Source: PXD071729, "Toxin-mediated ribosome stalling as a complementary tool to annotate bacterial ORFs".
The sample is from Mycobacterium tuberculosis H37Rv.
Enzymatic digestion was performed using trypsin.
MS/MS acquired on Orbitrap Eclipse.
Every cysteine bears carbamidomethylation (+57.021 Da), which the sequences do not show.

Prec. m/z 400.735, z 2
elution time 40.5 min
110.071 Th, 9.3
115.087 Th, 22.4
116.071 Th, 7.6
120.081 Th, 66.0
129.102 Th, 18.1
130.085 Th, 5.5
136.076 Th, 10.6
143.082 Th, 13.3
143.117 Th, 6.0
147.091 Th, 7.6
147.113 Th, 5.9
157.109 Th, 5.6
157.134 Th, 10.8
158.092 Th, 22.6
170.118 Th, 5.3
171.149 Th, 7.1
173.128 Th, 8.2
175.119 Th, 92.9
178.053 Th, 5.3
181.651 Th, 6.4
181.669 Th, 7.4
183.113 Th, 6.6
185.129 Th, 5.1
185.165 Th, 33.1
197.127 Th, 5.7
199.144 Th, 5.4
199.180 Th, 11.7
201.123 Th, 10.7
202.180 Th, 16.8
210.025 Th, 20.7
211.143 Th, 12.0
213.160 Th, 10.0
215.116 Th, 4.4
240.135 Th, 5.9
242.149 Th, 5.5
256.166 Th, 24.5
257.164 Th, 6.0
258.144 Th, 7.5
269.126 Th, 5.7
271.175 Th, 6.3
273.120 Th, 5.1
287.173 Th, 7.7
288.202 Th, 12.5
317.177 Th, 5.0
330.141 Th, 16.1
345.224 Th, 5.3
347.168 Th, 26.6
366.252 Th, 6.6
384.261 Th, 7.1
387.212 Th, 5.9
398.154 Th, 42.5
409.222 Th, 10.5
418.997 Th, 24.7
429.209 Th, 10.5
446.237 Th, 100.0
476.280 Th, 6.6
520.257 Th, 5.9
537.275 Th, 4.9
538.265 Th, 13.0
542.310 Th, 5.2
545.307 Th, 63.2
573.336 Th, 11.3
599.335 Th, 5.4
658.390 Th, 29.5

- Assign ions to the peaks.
  446.237: y4
175.119: y1
545.307: y5
185.165: internal LV-CO
658.390: y6
347.168: y3
256.166: b3
158.092: y1-NH3
115.087: a2
330.141: y3-NH3
143.082: b2
157.134: internal AL-CO
429.209: y4-NH3
213.160: internal LV
171.149: internal VV-CO
157.109: y1-H2O
199.144: internal VV
273.120: y2-NH3
185.129: internal AL

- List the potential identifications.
  AALVVGDR
Assignment confidence: secure, 98%
Alternatives: none in contention